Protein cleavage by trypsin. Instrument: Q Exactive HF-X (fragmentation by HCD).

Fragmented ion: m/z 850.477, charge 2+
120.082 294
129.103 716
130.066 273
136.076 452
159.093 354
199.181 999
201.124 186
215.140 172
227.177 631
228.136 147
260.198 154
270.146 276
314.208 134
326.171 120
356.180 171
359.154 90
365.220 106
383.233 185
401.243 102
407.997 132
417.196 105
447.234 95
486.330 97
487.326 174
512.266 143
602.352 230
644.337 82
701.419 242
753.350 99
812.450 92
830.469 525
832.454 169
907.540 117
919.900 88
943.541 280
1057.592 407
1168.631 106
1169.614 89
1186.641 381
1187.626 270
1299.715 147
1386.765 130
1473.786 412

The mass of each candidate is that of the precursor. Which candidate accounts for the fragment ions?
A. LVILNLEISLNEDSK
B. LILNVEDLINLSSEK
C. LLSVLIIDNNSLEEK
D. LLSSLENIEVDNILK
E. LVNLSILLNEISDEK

Answer: D
How many b and y ions match? 0 for A, 2 for B, 6 for C, 14 for D and 0 for E.

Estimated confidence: firm, 99%
Explained peaks: {"260.198": "y2", "487.326": "y4", "602.352": "y5", "701.419": "y6", "830.469": "y7", "943.541": "y8", "1057.592": "y9", "1186.641": "y10", "1299.715": "y11", "1386.765": "y12", "1473.786": "y13", "227.177": "b2", "314.208": "b3", "401.243": "b4", "129.103": "y1-H2O", "812.450": "y7-H2O", "1168.631": "y10-H2O", "1169.614": "y10-NH3", "383.233": "b4-H2O", "199.181": "a2", "201.124": "int. LS", "228.136": "int. NI"}